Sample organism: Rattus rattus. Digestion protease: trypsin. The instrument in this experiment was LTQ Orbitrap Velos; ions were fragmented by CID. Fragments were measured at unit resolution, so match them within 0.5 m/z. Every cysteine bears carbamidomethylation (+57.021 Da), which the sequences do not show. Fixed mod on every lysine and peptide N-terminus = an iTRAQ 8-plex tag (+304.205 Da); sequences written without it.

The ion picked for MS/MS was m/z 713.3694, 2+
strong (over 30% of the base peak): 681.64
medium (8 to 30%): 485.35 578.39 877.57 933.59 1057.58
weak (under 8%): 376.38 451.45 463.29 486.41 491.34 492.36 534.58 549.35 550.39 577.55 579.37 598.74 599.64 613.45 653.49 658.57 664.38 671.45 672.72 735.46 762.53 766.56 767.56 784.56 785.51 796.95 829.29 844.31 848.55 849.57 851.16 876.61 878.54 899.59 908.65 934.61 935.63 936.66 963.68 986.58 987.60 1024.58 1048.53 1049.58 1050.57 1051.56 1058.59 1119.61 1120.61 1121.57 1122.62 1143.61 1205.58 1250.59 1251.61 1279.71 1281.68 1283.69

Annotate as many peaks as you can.
549.35 y(4), 664.38 y(5), 848.55 y(7), 1050.57 y(9), 376.38 b(1), 578.39 b(3), 762.53 b(5), 877.57 b(6), 1119.61 b(8)-H2O, 579.37 b(3) isotope, 878.54 b(6) isotope, 1051.56 y(9) isotope, 1120.61 b(8)-H2O isotope

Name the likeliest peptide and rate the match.
ASDLADM[+15.9949]INR
Match probability: 99%
Not ruled out: none in contention

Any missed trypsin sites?
Zero missed sites.